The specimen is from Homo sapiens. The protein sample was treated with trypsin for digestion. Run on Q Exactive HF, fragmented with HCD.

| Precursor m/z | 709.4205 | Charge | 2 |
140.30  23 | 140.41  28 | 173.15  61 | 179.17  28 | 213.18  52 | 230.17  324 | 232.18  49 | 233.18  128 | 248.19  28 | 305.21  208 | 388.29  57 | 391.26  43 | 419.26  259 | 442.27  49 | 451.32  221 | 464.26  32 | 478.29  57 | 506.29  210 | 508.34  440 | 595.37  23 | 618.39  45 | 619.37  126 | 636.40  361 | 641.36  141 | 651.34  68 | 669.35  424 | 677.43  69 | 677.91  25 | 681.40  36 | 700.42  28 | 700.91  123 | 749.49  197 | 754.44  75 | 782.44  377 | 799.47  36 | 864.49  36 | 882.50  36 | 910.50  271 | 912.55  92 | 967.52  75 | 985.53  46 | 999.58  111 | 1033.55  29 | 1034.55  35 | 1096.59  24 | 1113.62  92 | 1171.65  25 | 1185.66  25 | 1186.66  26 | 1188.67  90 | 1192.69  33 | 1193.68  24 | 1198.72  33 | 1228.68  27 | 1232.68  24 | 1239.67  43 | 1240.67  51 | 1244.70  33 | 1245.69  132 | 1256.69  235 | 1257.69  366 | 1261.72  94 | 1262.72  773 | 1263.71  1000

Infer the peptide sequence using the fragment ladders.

From precursor m/z 709.4205 and charge 2+, the neutral mass comes to 1416.826 Da.

y fragments, read from the C-terminus, starting with one water and one proton (19.018):
y1 451.32: +432.30 = K(+304.21)
y2 508.34: +57.02 = G
y3 636.40: +128.06 = Q
y4 749.49: +113.09 = L/I
y5 912.55: +163.06 = Y
y6 999.58: +87.03 = S
Delta mass, final y ion to intact peptide (MH+): 418.25 = N with the terminal +304.21

The b ladder begins at 1.007 (a proton) and is read from the N-terminus:
b1 419.26: +418.25 = N with the terminal +304.21
b2 506.29: +87.03 = S
b3 669.35: +163.06 = Y
b4 782.44: +113.09 = L/I
b5 910.50: +128.06 = Q
b6 967.52: +57.02 = G
Gap from the last b ion to MH+ - H2O: 432.30 = K(+304.21)

The peptide in the match is [TMTpro]-NSYIQGK[TMTpro], at 1416.822 Da by calculation. The masses do not tell L from I, so that choice is not read from the ladders.

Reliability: confident, 99%
Identified fragments: 508.34 [y2], 669.35 [b3], 782.44 [b4], 636.40 [y3], 910.50 [b5], 419.26 [b1], 451.32 [y1], 506.29 [b2], 305.21 [whole tag], 749.49 [y4], 641.36 [a3], 619.37 [y3-NH3], 700.91 [parent-NH3²⁺], 999.58 [y6], 912.55 [y5], 967.52 [b6], 754.44 [a4], 651.34 [b3-H2O], 478.29 [a2], 618.39 [y3-H2O], 391.26 [a1], 882.50 [a5], 700.42 [parent-H2O²⁺]